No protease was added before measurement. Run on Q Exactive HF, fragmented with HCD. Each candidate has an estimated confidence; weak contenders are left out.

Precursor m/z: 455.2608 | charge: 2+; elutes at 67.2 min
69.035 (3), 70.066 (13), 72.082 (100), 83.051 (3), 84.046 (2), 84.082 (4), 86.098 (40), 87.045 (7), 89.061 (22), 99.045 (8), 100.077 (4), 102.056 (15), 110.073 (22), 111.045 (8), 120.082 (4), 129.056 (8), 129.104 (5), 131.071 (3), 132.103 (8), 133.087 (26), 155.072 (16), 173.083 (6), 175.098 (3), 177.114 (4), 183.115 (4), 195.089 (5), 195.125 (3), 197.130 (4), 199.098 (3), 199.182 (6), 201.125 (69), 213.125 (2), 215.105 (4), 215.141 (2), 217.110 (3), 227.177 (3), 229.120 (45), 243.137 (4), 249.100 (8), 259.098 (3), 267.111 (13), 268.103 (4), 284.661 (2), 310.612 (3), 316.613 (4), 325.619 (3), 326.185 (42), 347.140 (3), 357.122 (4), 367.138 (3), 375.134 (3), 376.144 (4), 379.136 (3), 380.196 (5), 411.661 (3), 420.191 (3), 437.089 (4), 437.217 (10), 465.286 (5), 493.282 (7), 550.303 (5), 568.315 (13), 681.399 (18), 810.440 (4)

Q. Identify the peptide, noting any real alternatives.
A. VEIIEHGL
Confidence: confident

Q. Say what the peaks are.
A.
Imm-V 72.082
Imm-E-H2O 84.046
Imm-L/I 86.098
Imm-E 102.056
Imm-H 110.073
y1 132.103
int. HG 195.089
int. II-CO 199.182
a2 201.125
int. EI-CO 215.141
int. II 227.177
b2 229.120
int. EI 243.137
int. EH-H2O 249.100
int. EH 267.111
y5^2 284.661
y3 326.185
int. IEH 380.196
y4-H2O 437.217
int. IIEH 493.282
y5-H2O 550.303
y5 568.315
y6 681.399
y7 810.440

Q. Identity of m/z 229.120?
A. The identity of the m/z 229.120 peak is b2: the first 2 residues (VE), charge 1+.

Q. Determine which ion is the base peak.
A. For m/z 72.082, the assignment is Imm-V: the immonium ion of valine.

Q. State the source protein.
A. Splicing factor 3B subunit 1 (SF3B1, O75533), residues 687 to 694.